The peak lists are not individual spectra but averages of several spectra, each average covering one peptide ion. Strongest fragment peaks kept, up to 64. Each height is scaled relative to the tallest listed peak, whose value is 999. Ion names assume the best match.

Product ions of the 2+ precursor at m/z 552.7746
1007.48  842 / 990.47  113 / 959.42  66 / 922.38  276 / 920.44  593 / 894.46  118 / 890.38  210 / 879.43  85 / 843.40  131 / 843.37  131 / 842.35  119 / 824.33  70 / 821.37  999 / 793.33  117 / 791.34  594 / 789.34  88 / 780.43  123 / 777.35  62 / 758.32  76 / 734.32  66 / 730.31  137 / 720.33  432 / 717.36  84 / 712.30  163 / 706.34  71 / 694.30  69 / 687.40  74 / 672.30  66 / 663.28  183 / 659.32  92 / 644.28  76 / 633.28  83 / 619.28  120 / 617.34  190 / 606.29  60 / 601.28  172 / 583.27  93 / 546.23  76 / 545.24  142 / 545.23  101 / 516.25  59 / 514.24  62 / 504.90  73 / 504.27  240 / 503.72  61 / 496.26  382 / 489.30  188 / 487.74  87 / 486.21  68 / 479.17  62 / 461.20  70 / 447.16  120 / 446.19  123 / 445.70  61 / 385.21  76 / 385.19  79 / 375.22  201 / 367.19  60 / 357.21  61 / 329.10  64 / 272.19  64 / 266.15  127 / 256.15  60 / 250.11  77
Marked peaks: 375.22 -> y3 | 504.27 -> y4 | 619.28 -> y5 | 720.33 -> y6 | 821.37 -> y7 | 920.44 -> y8 | 1007.48 -> y9 | 385.21 -> b4 | 601.28 -> b6 | 730.31 -> b7 | 843.40 -> b8 | 357.21 -> y3-H2O | 266.15 -> b3-H2O | 367.19 -> b4-H2O | 583.27 -> b6-H2O | 712.30 -> b7-H2O | 447.16 -> int. TTDE
Sequence: PSVTTDEIDK (99%)
Chemical formula: C46H77N11O20
Calculated mass: 1103.5346 Da
Share of listed intensity explained: 46%
Order not fixed by the main ion series: D9-K10

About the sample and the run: Taxon: Zea mays. The experiment used CID for fragmentation.